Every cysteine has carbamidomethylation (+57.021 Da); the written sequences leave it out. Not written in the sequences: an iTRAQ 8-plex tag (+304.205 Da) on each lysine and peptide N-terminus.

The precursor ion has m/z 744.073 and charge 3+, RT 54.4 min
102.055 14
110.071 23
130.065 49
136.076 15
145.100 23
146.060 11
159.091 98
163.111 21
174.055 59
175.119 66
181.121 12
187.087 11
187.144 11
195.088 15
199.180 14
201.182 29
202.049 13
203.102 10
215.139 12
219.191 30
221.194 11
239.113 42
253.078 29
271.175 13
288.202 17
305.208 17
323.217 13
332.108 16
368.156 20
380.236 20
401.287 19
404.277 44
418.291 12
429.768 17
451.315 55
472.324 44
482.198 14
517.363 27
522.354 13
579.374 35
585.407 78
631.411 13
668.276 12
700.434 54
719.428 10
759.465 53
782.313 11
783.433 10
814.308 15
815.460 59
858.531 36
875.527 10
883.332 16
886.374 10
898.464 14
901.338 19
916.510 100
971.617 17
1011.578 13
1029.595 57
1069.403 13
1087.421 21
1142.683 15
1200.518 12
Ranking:
#1 VINQVLTEMDGM(+15.99)GAK | 99%
Chemical formula: C81[13C]14H164N24[15N]2O30S2 | Backbone bonds with an ion: 11 of 14 | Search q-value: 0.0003 | Source protein: vesicle-fusing ATPase (C7M84_002897, A0A423TPP0) | Organism: Penaeus vannamei | Precursor neutral mass: 2229.197 Da
Fragment matches:
102.055 14 immonium E
110.071 23 ?
130.065 49 ?
136.076 15 ?
145.100 23 ?
146.060 11 ?
159.091 98 ?
163.111 21 ?
174.055 59 ?
175.119 66 ?
181.121 12 ?
187.087 11 ?
187.144 11 ?
195.088 15 ?
199.180 14 ?
201.182 29 ?
202.049 13 ?
203.102 10 ?
215.139 12 ?
219.191 30 ?
221.194 11 ?
239.113 42 ?
253.078 29 ?
271.175 13 ?
288.202 17 ?
305.208 17 ?
323.217 13 ?
332.108 16 ?
368.156 20 ?
380.236 20 ?
401.287 19 ?
404.277 44 b(1)
418.291 12 ?
429.768 17 ?
451.315 55 y(1)
472.324 44 ?
482.198 14 ?
517.363 27 b(2)
522.354 13 y(2)
579.374 35 y(3)
585.407 78 ?
631.411 13 b(3)
668.276 12 ?
700.434 54 ?
719.428 10 ?
759.465 53 b(4)
782.313 11 ?
783.433 10 y(5)
814.308 15 ?
815.460 59 ?
858.531 36 b(5)
875.527 10 ?
883.332 16 ?
886.374 10 ?
898.464 14 y(6)
901.338 19 ?
916.510 100 ?
971.617 17 b(6)
1011.578 13 ?
1029.595 57 ?
1069.403 13 ?
1087.421 21 ?
1142.683 15 ?
1200.518 12 ?

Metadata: Sample species: Penaeus vannamei. Proteolysis: trypsin. MS used: Q Exactive HF.